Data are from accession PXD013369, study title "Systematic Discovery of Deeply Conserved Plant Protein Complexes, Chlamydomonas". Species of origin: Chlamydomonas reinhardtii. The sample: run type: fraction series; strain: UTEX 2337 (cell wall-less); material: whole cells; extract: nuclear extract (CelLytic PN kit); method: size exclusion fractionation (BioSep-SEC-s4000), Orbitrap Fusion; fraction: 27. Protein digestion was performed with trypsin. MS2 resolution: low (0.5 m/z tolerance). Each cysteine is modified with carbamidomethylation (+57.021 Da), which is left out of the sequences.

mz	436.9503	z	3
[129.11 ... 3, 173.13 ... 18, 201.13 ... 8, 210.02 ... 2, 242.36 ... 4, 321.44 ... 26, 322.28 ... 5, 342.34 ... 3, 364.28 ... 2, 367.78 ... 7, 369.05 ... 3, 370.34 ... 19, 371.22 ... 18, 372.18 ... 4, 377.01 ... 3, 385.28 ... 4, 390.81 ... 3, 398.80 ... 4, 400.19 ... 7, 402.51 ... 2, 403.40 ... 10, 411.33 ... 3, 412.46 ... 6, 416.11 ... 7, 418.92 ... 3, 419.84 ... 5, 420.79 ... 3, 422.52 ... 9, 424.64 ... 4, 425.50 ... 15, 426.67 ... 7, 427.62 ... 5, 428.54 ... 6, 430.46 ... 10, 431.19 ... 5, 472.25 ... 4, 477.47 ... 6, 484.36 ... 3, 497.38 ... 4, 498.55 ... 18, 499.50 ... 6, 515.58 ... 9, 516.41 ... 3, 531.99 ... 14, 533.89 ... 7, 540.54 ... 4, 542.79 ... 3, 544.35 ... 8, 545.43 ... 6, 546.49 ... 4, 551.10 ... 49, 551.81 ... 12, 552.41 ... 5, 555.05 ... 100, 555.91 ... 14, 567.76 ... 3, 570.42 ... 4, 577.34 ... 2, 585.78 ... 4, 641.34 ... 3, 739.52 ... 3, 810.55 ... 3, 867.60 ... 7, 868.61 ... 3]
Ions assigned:
  570.42 y5
  342.34 y6²⁺ +L
  867.60 y8 +PS
  498.55 y9²⁺ +K
  555.05 y10²⁺ +I
  403.40 y11³⁺ +V
  201.13 b2 +TV
  739.52 b7
  810.55 b8 +A
  173.13 a2
  370.34 b7²⁺ or y10³⁺
  868.61 y8 iso1
First choice: TVIKPSLAKPVR
Chance of being right: 0.99
Modifications: none; Chemical formula: C60H109N17O15; Theoretical neutral mass: 1307.8289 Da; Bond coverage: 7 of 11; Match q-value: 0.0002; Protein match: Uncharacterized protein (CHLRE_04g217750v5, A0A2K3DTD7); Precursor neutral mass: 1307.829 Da; Residues the ladder does not order: P5-S6, K9-R12